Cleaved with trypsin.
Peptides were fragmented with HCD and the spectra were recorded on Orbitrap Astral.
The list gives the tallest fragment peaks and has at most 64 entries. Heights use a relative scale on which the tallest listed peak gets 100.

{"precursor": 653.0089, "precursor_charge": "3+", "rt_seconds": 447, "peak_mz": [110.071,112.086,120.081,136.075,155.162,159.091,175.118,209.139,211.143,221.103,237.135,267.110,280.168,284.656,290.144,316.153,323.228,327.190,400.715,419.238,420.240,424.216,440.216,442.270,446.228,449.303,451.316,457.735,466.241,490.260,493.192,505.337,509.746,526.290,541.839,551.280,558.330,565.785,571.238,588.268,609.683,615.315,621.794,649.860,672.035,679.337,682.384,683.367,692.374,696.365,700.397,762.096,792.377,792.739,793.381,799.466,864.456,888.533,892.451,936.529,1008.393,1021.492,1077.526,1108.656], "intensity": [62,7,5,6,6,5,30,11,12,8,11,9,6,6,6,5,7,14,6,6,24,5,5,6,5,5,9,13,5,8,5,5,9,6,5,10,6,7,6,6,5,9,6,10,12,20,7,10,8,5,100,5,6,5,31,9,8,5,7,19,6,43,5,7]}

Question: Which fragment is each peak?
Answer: 700.397 [y6] | 110.071 [Imm-H] | 1021.492 [b6] | 793.381 [b4] | 175.118 [y1] | 420.240 [b1] | 679.337 [b3] | 936.529 [y8] | 211.143 [internal PL] | 209.139 [internal HV-CO] | 237.135 [internal HV] | 551.280 [b2] | 683.367 [y6-NH3] | 799.466 [y7] | 267.110 [internal EH] | 490.260 [y4] | 864.456 [a5] | 682.384 [y6-H2O] | 892.451 [b5] | 112.086 [Imm-R-NH3] | 290.144 [y2]

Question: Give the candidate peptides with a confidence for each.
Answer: [+304.2071]-N[+0.9840]MQNVEHVPLSLDR 99%